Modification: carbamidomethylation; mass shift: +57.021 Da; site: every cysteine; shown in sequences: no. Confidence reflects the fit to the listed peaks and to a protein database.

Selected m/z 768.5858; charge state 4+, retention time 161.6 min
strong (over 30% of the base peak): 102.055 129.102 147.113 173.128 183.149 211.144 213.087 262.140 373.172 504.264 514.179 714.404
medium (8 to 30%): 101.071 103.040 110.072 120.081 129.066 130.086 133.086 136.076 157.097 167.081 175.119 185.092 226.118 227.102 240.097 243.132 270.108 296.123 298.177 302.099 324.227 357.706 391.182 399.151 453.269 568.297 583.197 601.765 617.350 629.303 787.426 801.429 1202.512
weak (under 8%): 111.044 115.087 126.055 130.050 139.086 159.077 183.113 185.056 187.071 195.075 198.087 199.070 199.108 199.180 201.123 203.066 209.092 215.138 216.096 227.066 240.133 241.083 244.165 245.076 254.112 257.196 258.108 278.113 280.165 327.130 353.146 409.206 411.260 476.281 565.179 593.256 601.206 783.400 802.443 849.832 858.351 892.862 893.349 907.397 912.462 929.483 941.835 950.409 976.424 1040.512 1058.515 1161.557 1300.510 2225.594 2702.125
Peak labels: 147.113 -> y1, 262.140 -> y2, 391.182 -> y3, 504.264 -> y4, 617.350 -> y5, 714.404 -> y6, 357.706 -> y6++, 801.429 -> y7, 929.483 -> y8, 257.196 -> b2, 129.102 -> b2++, 907.397 -> b8, 1300.510 -> b11, 849.832 -> b15++, 130.086 -> y1-NH3, 373.172 -> y3-H2O, 912.462 -> y8-NH3, 1040.512 -> y9-H2O, 976.424 -> b9-H3PO4, 1202.512 -> b11-H3PO4, 601.765 -> b11-H3PO4++, 858.351 -> b16-H3PO4++, 941.835 -> b17-H2O++, 270.108 -> int. PDG, 280.165 -> int. SPL-H2O, 298.177 -> int. SPL, 302.099 -> int. DGE, 324.227 -> int. PLL, 399.151 -> int. EPDG, 411.260 -> int. SPLL, 453.269 -> int. PLLE, 514.179 -> int. PDGED, 568.297 -> int. PLLED, 601.206 -> int. PDGEDS, 101.071 -> immonium Q, 102.055 -> immonium E, 120.081 -> immonium F
Best candidate: KKGFNGCDS(ph)PEPDGEDSLEQSPLLEDK, probability 99%
PTMs: phosphorylation on S9; Calculated mass: 3070.3115 Da; Mass error: +0.9 ppm; Share of listed intensity explained: 51%; Backbone bonds with an ion: 12 of 26; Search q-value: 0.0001; Neutral mass: 3070.314 Da; Residues whose order the peaks leave open: G3-D8, S9-E11, P12-E15, D16-E19

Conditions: The sample was taken from Homo sapiens. The sample: health: multiple myeloma; strain: MM.1S; extract: phosphopeptide enrichment (Fe3+-IMAC). Protease for the digest: trypsin. Which instrument and fragmentation? Q Exactive Plus and HCD.